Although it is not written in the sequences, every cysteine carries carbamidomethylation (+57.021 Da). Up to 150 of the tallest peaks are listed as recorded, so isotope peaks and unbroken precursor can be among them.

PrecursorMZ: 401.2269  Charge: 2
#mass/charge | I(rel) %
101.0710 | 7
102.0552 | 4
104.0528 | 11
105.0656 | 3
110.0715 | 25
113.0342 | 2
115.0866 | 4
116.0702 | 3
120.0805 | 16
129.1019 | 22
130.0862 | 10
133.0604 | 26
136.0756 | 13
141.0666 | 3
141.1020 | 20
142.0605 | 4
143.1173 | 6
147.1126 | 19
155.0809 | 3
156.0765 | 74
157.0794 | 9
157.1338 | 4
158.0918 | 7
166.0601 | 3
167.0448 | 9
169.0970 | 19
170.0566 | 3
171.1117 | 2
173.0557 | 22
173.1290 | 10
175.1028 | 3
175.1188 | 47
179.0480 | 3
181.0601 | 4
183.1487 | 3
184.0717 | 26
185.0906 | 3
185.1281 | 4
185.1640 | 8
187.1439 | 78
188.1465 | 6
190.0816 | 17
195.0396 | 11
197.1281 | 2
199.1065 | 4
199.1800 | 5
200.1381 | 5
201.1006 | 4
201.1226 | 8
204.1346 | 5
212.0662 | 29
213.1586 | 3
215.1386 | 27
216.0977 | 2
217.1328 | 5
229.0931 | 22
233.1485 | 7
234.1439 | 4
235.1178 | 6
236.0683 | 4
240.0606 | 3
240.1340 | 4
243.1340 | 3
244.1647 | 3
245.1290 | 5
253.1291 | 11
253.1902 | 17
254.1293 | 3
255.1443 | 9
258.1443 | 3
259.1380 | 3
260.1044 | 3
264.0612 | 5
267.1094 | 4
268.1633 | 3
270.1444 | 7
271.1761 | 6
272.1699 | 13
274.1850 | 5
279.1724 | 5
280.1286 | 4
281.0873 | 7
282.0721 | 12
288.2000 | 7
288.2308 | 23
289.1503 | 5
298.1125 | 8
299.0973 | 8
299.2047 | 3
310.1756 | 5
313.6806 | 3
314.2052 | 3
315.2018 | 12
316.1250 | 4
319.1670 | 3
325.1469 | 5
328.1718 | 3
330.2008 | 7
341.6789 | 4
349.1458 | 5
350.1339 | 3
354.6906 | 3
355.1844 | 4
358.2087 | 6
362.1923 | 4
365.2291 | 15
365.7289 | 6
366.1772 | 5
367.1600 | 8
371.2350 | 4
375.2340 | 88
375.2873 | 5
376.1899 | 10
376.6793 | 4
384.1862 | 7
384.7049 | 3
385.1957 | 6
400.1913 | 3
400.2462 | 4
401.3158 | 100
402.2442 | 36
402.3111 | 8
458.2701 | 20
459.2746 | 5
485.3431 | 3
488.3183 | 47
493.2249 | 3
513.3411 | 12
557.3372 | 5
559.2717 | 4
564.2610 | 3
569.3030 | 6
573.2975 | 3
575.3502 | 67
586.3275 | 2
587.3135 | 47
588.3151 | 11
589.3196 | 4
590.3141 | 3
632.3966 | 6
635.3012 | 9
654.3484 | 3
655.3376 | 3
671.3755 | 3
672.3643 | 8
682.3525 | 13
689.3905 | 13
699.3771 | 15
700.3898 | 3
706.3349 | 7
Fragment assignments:
| m/z | ion |
|---|---|
| 175.1188 | y(1)+ +R |
| 272.1699 | y(2)+ +P |
| 371.2350 | y(3)+ +V |
| 458.2701 | y(4)+ +S |
| 587.3135 | y(5)+ +E |
| 700.3898 | y(6)+ +L |
| 215.1386 | b(2)+ +TL |
| 158.0918 | y(1)-NH3+ |
| 255.1443 | y(2)-NH3+ |
| 569.3030 | y(5)-H2O+ |
| 197.1281 | b(2)-H2O+ |
| 187.1439 | a(2)+ |
| 102.0552 | Imm-E |
| 188.1465 | a(2)+ isotope |
| 459.2746 | y(4)+ isotope |
| 588.3151 | y(5)+ isotope |
| 589.3196 | y(5)+ 2nd isotope |
Top candidate: TLESVPR (prob. 95%)
Chemical formula: C34H60N10O12
Theoretical neutral mass: 800.4392 Da
Precursor mass error: +0.0 ppm
Precursor neutral mass: 800.439 Da
Order not fixed by the main ion series: none
Probable co-eluting peptide: NNSLSLR/2 at m/z 402.22, with b(2)+ 229.0931, y(2)+ 288.2000, b(3)+ 316.1250, y(3)+ 375.2340, y(4)+ 488.3183, y(5)+ 575.3502, y(6)+ 689.3905

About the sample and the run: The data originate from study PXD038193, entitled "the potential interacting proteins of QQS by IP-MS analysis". Biological source: Arabidopsis thaliana. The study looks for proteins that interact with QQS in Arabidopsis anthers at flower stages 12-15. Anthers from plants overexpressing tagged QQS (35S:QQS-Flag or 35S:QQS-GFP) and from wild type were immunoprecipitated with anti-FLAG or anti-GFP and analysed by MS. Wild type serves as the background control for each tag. Experimental condition: material: anthers; time: flower stage 12-15; genotype: QQS overexpression (35S:QQS-GFP); extract: anti-GFP immunoprecipitation. enzyme=trypsin. Fragment spectra were generated by HCD and measured on LTQ.